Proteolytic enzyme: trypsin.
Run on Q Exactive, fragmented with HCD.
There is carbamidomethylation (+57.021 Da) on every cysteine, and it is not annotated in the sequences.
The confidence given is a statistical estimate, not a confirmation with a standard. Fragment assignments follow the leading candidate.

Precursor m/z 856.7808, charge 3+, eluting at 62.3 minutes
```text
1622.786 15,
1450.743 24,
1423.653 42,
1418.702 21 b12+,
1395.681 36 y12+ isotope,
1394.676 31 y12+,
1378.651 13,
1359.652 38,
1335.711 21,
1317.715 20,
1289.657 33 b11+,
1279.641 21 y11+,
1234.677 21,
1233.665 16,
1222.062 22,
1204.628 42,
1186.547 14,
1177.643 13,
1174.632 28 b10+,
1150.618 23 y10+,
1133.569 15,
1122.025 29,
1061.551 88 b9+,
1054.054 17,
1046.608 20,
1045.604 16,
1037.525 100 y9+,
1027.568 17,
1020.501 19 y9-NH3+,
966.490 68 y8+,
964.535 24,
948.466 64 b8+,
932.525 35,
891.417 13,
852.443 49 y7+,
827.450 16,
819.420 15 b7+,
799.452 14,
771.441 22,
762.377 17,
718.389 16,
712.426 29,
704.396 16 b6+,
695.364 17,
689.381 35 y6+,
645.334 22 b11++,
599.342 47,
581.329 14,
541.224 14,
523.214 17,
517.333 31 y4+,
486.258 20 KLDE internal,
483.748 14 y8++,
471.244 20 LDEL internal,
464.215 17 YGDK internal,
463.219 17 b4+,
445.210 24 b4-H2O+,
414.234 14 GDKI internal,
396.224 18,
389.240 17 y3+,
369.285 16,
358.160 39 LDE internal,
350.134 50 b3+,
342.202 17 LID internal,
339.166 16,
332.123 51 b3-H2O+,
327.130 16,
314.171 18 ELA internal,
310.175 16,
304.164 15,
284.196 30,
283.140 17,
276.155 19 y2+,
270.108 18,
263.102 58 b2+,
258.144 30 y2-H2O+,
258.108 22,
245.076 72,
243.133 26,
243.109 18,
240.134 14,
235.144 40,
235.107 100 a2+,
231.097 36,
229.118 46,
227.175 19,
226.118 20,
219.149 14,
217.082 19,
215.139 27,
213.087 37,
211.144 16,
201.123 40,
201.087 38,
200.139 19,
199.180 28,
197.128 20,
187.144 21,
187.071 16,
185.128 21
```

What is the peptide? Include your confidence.
DFSIKLDELIDELANYGDKIEK, 0.90

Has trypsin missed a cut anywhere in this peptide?
The enzyme failed to cut after K5 and K19, giving a count of 2.

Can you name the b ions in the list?
b2, b3, b4, b6, b7, b8, b9, b10, b11 and b12.